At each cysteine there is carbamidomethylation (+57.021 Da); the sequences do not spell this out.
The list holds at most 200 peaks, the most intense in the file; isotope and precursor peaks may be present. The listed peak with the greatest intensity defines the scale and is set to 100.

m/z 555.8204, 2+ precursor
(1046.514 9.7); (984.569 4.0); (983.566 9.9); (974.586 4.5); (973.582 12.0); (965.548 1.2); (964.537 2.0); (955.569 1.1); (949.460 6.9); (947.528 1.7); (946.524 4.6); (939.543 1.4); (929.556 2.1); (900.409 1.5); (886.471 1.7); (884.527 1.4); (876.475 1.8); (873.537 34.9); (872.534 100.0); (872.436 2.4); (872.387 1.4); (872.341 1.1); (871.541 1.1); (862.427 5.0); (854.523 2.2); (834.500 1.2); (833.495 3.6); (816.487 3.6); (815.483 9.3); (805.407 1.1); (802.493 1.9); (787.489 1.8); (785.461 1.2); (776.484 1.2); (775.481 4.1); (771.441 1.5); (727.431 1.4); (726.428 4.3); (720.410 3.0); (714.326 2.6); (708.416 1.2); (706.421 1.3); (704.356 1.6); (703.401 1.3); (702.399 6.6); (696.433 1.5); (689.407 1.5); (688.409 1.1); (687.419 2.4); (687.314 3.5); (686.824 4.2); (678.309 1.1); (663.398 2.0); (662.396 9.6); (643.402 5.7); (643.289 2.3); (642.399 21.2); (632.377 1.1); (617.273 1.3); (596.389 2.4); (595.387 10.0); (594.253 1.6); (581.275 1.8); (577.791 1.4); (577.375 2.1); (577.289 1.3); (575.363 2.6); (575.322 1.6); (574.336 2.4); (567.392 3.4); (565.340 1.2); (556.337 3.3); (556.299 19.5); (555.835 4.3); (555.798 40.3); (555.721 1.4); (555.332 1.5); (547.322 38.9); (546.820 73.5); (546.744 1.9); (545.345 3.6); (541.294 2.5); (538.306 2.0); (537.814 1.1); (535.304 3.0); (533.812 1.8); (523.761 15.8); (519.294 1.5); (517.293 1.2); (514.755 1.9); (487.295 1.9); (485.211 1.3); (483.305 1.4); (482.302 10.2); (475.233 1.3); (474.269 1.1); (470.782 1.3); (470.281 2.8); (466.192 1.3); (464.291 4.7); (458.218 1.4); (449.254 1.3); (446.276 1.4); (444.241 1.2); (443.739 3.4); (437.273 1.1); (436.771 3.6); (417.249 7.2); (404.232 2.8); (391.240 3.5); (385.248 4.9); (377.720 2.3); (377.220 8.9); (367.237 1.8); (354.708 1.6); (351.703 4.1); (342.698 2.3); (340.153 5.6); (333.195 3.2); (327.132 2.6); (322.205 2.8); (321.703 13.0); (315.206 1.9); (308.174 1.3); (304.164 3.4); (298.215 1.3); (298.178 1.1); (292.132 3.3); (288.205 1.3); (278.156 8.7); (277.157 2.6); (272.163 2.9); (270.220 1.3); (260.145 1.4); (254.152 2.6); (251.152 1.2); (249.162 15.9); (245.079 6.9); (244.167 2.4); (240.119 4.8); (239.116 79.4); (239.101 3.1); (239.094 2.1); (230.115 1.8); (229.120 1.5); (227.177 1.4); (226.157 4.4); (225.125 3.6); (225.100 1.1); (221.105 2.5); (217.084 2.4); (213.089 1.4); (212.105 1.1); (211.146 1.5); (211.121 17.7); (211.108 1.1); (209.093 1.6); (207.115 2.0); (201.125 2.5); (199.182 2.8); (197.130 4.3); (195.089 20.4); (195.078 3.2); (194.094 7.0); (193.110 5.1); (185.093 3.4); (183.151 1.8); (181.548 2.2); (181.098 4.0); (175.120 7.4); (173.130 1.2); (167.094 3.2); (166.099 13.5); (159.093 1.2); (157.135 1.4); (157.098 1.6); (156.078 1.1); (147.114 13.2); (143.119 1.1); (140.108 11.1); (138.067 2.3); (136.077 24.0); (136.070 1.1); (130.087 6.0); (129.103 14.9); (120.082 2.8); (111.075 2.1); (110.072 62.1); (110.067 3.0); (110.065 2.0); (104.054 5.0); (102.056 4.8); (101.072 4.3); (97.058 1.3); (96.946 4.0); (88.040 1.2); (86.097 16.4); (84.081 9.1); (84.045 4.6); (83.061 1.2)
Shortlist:
1. HTPLSK[+56.0262]LMK [high, 90%]
Modifications: propionylation on K6; Elemental formula: C50H87N13O13S; Theoretical neutral mass: 1109.6267 Da; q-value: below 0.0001; Neutral mass: 1109.626 Da
What each peak is:
* 147.114 = y1
* 278.156 = y2
* 391.240 = y3
* 575.363 = y4
* 662.396 = y5
* 775.481 = y6
* 872.534 = y7
* 436.771 = y7++
* 973.582 = y8
* 487.295 = y8++
* 239.116 = b2
* 449.254 = b4
* 720.410 = b6
* 833.495 = b7
* 417.249 = b7++
* 964.537 = b8
* 129.103 = y1-H2O
* 130.087 = y1-NH3
* 260.145 = y2-H2O
* 854.523 = y7-H2O
* 955.569 = y8-H2O
* 221.105 = b2-H2O
* 702.399 = b6-H2O
* 351.703 = b6-H2O++
* 815.483 = b7-H2O
* 946.524 = b8-H2O
* 211.121 = a2
* 308.174 = a3
* 546.820 = p-H2O++
* 173.130 = int. LS-CO
* 183.151 = int. PL-CO
* 201.125 = int. LS
* 211.146 = int. PL
* 244.167 = int. SK[+56.0262]-CO
* 254.152 = int. SK[+56.0262]-H2O
* 270.220 = int. K[+56.0262]L-CO
* 272.163 = int. SK[+56.0262]
* 298.178 = int. PLS
* 298.215 = int. K[+56.0262]L
* 367.237 = int. LSK[+56.0262]-H2O
* 385.248 = int. LSK[+56.0262]
* 482.302 = int. PLSK[+56.0262]
* 595.387 = int. PLSK[+56.0262]L
* 726.428 = int. PLSK[+56.0262]LM
* 84.081 = imm(K-NH3)
* 86.097 = imm(L/I)
* 104.054 = imm(M)
* 110.072 = imm(H)
* 111.075 = imm(H) 13C
* 240.119 = b2 13C
* 437.273 = y7++ 13C
* 483.305 = int. PLSK[+56.0262] 13C
* 547.322 = p-H2O++ 13C
* 596.389 = int. PLSK[+56.0262]L 13C
* 663.398 = y5 13C
* 703.401 = b6-H2O 13C
* 727.431 = int. PLSK[+56.0262]LM 13C
* 776.484 = y6 13C
* 816.487 = b7-H2O 13C
* 834.500 = b7 13C
* 873.537 = y7 13C
* 947.528 = b8-H2O 13C
* 965.548 = b8 13C
* 974.586 = y8 13C

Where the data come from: Species listed for the study: Escherichia coli and Homo sapiens. Sample details: strain: A549; material: cells; treatment: 4% formaldehyde fixation; dose: 1 mM labeling reagent; time: 30 min labeling; medium: Ham's F-12K with 10% FBS. Cleavage enzyme: trypsin. The fragmentation method was HCD, and the measurements were made on Orbitrap Eclipse.